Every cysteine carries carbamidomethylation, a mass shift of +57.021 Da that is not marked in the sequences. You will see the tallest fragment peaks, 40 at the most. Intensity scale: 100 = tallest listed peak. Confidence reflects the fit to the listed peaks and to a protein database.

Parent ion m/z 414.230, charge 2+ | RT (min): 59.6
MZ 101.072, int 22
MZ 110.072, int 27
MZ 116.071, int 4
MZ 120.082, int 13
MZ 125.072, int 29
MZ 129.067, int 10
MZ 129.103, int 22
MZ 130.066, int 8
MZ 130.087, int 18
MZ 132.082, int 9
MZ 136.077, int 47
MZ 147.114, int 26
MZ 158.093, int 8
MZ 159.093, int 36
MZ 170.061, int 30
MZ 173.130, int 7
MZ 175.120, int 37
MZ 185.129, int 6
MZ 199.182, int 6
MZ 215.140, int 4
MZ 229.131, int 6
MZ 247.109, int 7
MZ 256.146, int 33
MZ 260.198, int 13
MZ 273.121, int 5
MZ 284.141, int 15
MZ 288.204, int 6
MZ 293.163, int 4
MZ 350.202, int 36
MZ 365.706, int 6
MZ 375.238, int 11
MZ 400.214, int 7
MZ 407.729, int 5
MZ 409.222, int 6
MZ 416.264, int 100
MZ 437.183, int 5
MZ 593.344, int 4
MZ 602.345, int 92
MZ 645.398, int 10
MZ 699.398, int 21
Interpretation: GAPWGLAR
Confidence: 98%
Modifications: none
Elemental formula: C38H58N12O9
Bond coverage: 4 of 7
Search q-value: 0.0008
Taxon: Candida albicans
Assigned peaks:
mz,ion
101.07,a2
129.07,b2
158.09,y1-NH3
159.09,imm(W)
175.12,y1
185.13,internal LA
229.13,y2-NH3
256.15,internal PW-CO
284.14,internal PW
293.16,y5-NH3²⁺
350.20,y6²⁺
416.26,y4
602.35,y5
699.40,y6

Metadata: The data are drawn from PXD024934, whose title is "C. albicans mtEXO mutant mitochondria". Sample source (organism): Candida albicans. Conditions of this sample: material: isolated mitochondria; extract: FASP trypsin digest. The proteins were cleaved with trypsin. For these measurements the instrument was LTQ Orbitrap Elite and fragmentation was done by HCD.